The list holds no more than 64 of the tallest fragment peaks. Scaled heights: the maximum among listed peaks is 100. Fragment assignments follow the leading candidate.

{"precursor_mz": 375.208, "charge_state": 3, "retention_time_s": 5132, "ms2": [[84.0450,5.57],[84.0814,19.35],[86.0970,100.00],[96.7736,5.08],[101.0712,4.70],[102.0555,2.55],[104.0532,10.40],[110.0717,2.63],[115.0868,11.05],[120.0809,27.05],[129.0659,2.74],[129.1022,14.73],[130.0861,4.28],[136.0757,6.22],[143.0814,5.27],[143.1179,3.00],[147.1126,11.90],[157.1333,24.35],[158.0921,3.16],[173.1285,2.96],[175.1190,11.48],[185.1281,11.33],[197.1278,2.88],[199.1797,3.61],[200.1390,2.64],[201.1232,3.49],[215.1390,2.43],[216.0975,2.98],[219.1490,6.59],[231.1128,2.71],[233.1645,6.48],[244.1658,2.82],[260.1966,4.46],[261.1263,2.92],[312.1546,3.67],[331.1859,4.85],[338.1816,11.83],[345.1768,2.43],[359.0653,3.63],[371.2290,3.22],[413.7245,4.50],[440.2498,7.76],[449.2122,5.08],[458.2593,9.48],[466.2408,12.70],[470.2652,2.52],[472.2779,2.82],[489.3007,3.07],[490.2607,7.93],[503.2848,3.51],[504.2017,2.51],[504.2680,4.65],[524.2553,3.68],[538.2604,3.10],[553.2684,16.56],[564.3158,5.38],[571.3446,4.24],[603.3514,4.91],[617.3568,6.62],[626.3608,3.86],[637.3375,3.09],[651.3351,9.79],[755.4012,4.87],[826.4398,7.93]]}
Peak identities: {"175.1190": "y1 +R", "338.1816": "y2 +Y", "466.2408": "y3 +Q", "553.2684": "y4 +S", "371.2290": "b3 +KEI", "458.2593": "b4 +S", "571.3446": "b5 +L", "158.0921": "y1-NH3", "449.2122": "y3-NH3", "440.2498": "b4-H2O", "84.0450": "imm(E-H2O)", "84.0814": "imm(K-NH3)", "86.0970": "imm(L/I)", "101.0712": "imm(Q)", "102.0555": "imm(E)", "136.0757": "imm(Y)"}
Call: KEISLSQYR
Confidence: confident
Chemical formula: C49H82N14O16
Monoisotopic mass: 1122.6033 Da
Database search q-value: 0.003
Specificity: one end was not made by the enzyme
Residues the ladder does not order: K1-I3

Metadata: Sample details: organism: Synechococcus; treatment: cyanophage infection. Enzyme: trypsin. Spectra were recorded on Q Exactive using HCD fragmentation.